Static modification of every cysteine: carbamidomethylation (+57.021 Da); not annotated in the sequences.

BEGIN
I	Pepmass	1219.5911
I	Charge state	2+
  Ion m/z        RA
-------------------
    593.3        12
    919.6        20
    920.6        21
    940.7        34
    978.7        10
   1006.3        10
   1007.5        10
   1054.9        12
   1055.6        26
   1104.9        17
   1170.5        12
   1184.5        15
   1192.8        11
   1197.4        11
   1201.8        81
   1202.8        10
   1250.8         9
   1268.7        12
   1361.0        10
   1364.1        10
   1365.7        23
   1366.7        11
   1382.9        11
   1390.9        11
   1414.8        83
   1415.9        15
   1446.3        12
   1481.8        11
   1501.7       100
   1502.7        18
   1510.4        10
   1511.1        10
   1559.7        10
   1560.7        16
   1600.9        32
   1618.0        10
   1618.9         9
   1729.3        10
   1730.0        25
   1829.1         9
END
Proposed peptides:
- QTK(+8)EDVEVSPFDDSFSGFIFK(+8), probability 90%
Mods: a heavy SILAC label on K3 and a heavy SILAC label on K21
Formula: C99[13C]12H160N20[15N]4O37
Theoretical neutral mass: 2437.1660 Da
Intensity explained: 60%
Bonds covered: 8 of 20
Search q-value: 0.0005
Protein match: Peptide chain release factor 3 (prfC, A6QFN0)
Observed mass: 2437.168 Da
Stretches of unproven order: Q1-D5, P10-F11, S14-K21
Peak assignments: {"y13": 1501.7, "y12": 1414.8, "y8": 940.7, "y14": 1600.9, "y9": 1055.6, "y15": 1730.0, "b12-H2O": 1365.7, "b8-NH3": 920.6, "b8-H2O": 919.6, "y13+i": 1502.7, "y12+i": 1415.9, "b11": 1268.7, "b5-NH3": 593.3, "y10": 1170.5, "b13-NH3": 1481.8, "b9-NH3": 1007.5, "b11-H2O": 1250.8, "y16": 1829.1}

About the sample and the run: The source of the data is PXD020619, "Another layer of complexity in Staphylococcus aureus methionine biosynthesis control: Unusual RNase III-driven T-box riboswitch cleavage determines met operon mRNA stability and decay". The sample is from Staphylococcus aureus subsp. aureus str. Newman. Glass-bead lysis, TCEP reduction, iodoacetamide alkylation, tryptic in-solution digest, C18 ZipTip desalting; nanoLC (20 cm C18, 180 min acetonitrile gradient) on Orbitrap Elite/Velos Pro, full scan at 60,000 resolution, top-20 CID MS/MS in ion trap. Experimental condition: strain: Newman; material: cells; medium: chemically defined medium without methionine; treatment: methionine addition after methionine deprivation; dose: 10 mM methionine. Proteolytic enzyme: trypsin. Fragment tolerance: 0.5 m/z.